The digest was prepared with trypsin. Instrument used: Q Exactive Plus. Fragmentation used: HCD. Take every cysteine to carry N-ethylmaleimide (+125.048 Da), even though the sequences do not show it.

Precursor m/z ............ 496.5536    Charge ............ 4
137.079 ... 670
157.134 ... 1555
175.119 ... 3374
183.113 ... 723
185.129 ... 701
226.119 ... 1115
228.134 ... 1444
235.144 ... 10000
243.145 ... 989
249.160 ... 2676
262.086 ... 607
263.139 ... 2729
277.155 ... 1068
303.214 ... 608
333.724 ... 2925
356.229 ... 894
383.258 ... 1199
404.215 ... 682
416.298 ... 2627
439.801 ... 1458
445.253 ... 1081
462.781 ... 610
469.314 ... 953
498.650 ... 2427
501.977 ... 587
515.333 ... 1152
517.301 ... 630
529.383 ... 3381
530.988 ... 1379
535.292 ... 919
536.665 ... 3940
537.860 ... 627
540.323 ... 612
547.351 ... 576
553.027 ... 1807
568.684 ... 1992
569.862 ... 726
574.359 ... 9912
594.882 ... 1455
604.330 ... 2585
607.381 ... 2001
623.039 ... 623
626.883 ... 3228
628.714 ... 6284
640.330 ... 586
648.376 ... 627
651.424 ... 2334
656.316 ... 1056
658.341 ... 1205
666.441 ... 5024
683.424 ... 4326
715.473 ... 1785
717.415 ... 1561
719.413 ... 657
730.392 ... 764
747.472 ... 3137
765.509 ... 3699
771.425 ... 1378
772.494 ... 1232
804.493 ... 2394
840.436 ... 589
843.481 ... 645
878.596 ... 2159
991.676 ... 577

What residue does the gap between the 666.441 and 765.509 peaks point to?
The peaks are 99.068 apart, matching valine (V) with residue mass 99.068.

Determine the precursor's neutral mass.
By the relation M = (m/z − 1.00728) × 4, M is 1982.185 Da.

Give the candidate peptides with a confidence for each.
VYLNKLNM(ox)ILVHILKR
Reliability: confident

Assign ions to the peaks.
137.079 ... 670 unassigned
157.134 ... 1555 unassigned
175.119 ... 3374 y1
183.113 ... 723 unassigned
185.129 ... 701 unassigned
226.119 ... 1115 unassigned
228.134 ... 1444 internal LN
235.144 ... 10000 a2
243.145 ... 989 internal NK
249.160 ... 2676 internal YL-CO
262.086 ... 607 internal NM(ox)
263.139 ... 2729 b2
277.155 ... 1068 internal YL
303.214 ... 608 y2
333.724 ... 2925 y5²⁺
356.229 ... 894 internal LNK
383.258 ... 1199 y6²⁺
404.215 ... 682 unassigned
416.298 ... 2627 y3
439.801 ... 1458 y7²⁺
445.253 ... 1081 unassigned
462.781 ... 610 unassigned
469.314 ... 953 internal LNKL
498.650 ... 2427 y12³⁺
501.977 ... 587 unassigned
515.333 ... 1152 unassigned
517.301 ... 630 unassigned
529.383 ... 3381 y4
530.988 ... 1379 unassigned
535.292 ... 919 unassigned
536.665 ... 3940 y13³⁺
537.860 ... 627 y9-CH4SO²⁺
540.323 ... 612 unassigned
547.351 ... 576 unassigned
553.027 ... 1807 unassigned
568.684 ... 1992 unassigned
569.862 ... 726 y9²⁺
574.359 ... 9912 y14³⁺
594.882 ... 1455 y10-CH4SO²⁺
604.330 ... 2585 unassigned
607.381 ... 2001 unassigned
623.039 ... 623 unassigned
626.883 ... 3228 y10²⁺
628.714 ... 6284 y15³⁺
640.330 ... 586 unassigned
648.376 ... 627 unassigned
651.424 ... 2334 y11-CH4SO²⁺
656.316 ... 1056 unassigned
658.341 ... 1205 unassigned
666.441 ... 5024 y5
683.424 ... 4326 y11²⁺
715.473 ... 1785 y12-CH4SO²⁺
717.415 ... 1561 unassigned
719.413 ... 657 unassigned
730.392 ... 764 unassigned
747.472 ... 3137 y12²⁺
765.509 ... 3699 y6
771.425 ... 1378 unassigned
772.494 ... 1232 y13-CH4SO²⁺
804.493 ... 2394 y13²⁺
840.436 ... 589 unassigned
843.481 ... 645 unassigned
878.596 ... 2159 y7
991.676 ... 577 y8